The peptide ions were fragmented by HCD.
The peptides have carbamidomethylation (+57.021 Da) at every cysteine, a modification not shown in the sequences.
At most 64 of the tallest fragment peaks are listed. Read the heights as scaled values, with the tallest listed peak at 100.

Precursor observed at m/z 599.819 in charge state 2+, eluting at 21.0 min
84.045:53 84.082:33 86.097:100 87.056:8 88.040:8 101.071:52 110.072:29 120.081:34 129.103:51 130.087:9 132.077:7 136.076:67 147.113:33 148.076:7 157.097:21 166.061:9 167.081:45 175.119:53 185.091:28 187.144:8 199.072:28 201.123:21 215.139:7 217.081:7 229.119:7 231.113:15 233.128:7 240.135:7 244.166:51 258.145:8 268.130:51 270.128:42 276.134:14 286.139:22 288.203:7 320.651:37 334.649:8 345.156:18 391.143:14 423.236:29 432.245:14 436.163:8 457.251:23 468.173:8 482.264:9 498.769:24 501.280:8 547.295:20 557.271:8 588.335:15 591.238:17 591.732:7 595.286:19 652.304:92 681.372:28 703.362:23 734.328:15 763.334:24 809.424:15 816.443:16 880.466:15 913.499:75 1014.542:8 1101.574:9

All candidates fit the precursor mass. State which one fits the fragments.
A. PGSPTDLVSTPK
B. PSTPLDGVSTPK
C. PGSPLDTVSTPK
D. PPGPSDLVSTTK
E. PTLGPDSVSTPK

The answer is PSTPLDGVSTPK, option B.

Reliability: 0.99
Labelled peaks: 84.082 [imm K-NH3]; 86.097 [imm L/I]; 88.040 [imm D]; 129.103 [y1-H2O]; 130.087 [y1-NH3]; 147.113 [y1]; 157.097 [a2]; 167.081 [b2-H2O]; 185.091 [b2]; 244.166 [y2]; 258.145 [a3]; 268.130 [b3-H2O]; 286.139 [b3]; 432.245 [y4]; 457.251 [y9++]; 482.264 [PLDGV internal]; 498.769 [y10-H2O++]; 588.335 [y6]; 703.362 [y7]; 816.443 [y8]; 913.499 [y9]; 1014.542 [y10]; 1101.574 [y11]